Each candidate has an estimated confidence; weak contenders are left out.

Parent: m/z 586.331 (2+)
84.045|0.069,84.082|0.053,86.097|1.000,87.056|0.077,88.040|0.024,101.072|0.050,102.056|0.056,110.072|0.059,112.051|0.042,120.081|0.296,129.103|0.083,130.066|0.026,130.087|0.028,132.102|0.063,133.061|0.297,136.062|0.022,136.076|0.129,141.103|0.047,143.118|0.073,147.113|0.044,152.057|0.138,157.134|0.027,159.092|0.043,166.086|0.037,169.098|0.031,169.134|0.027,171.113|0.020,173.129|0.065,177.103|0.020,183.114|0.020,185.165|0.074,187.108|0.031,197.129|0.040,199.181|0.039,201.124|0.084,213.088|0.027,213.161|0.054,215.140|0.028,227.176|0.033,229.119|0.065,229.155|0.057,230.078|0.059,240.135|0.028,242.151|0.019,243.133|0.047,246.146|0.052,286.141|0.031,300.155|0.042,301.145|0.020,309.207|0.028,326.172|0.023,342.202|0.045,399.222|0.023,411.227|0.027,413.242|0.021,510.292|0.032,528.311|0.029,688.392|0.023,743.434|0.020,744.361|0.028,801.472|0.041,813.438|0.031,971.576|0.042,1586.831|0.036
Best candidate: VLESVVADLLN - near certain
Explained intensity: 55%
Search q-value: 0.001
Protein match: Intermembrane lipid transfer protein VPS13C (Vps13c, Q8BX70)
Residues: 2-12
Taxon: Mus musculus
Measured neutral mass: 1170.647 Da
Peptide ends: one end was not made by the enzyme
Residues whose order the peaks leave open: V1-L2, V5-D8
Peak assignments:
84.045  immonium E-H2O
86.097  immonium L/I
87.056  immonium N
88.040  immonium D
102.056  immonium E
133.061  y1+
143.118  internal-VA-CO
169.098  internal-SV-H2O
171.113  internal-VA
185.165  a2+
187.108  internal-SV
199.181  internal-LL-CO
213.161  b2+
215.140  internal-LE-CO
227.176  internal-LL
229.119  y2-NH3+
243.133  internal-LE
246.146  y2+
286.141  internal-VAD
300.155  internal-ADL
342.202  b3+
399.222  internal-VADL
411.227  b4-H2O+
413.242  internal-ADLL
510.292  b5-H2O+
743.434  y7+
813.438  b8+

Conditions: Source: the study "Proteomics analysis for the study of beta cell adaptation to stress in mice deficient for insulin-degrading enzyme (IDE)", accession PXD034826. The sample under study is from Mus musculus. Sample details: strain: NOD; material: pancreatic islets. The digestion used trypsin. Source instrument: timsTOF. These are deconvoluted peaks, so an ion of higher charge, the precursor included, can appear at its 1+ m/z.